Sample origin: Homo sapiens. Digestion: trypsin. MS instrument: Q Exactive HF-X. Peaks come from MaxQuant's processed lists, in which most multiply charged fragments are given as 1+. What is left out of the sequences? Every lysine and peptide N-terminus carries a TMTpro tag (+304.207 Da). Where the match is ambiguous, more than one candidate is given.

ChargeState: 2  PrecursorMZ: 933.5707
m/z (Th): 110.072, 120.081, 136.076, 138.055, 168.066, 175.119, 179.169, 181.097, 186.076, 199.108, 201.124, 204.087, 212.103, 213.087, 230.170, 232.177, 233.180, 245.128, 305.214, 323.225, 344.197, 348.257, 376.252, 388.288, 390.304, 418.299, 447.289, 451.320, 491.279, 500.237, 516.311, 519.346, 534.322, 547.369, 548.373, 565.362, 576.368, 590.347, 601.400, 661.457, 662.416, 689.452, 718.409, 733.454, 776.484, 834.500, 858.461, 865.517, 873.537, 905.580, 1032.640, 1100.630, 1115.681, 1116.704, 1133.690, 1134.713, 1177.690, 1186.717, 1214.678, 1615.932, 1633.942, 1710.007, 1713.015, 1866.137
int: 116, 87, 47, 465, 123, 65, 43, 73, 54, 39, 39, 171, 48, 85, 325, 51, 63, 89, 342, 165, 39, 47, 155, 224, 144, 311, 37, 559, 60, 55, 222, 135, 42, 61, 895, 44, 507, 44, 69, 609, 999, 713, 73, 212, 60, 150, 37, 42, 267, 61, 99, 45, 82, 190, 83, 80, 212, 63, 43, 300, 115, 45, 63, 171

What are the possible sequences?
LTGLPFVTAPNK (prob. 99%)

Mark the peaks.
120.081 [immonium F], 201.124 [int VT], 212.103 [int PN], 245.128 [int PF], 305.214 [whole tag], 344.197 [int PFV], 390.304 [a1], 418.299 [b1], 451.320 [y1], 519.346 [b2], 548.373 [a3], 565.362 [y2], 576.368 [b3], 661.457 [a4], 662.416 [y3], 689.452 [b4], 733.454 [y4], 834.500 [y5], 1032.640 [b7], 1115.681 [b8-H2O], 1133.690 [b8], 1177.690 [y8], 1186.717 [b9-H2O], 1866.137 [parent]

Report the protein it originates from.
Fumarate hydratase, mitochondrial (FH, P07954), residues 300 to 311.

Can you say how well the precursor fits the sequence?
m/z calculated: 933.5709. Resulting error: -0.2 ppm.

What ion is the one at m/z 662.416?
The ion observed at m/z 662.416 is y3. It represents the last 3 residues (PNK), charge 1+.

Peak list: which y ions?
y1, y2, y3, y4, y5 and y8.